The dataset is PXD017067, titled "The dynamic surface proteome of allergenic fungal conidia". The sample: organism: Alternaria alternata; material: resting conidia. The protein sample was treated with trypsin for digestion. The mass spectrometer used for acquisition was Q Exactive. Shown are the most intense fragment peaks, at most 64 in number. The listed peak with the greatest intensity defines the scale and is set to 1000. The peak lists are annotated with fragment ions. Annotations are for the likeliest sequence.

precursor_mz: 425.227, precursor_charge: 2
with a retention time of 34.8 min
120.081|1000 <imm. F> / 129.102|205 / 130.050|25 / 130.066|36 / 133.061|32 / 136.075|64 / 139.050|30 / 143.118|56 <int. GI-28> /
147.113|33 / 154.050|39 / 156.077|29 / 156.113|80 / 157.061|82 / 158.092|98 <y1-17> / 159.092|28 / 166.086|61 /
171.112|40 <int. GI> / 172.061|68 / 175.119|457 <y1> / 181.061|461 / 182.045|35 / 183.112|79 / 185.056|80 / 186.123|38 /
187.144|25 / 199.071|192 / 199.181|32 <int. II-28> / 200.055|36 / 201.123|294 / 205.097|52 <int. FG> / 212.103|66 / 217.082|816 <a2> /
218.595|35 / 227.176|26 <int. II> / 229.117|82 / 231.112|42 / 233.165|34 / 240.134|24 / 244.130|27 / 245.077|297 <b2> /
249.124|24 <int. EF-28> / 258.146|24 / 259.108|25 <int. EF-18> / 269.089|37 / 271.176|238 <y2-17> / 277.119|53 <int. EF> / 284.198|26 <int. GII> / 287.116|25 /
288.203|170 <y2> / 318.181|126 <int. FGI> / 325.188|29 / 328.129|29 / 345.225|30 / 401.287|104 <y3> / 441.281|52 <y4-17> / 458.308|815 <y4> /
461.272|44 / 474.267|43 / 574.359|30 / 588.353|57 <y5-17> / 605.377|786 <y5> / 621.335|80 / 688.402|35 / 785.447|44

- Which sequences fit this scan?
  DEFGIIR
Confidence: 0.99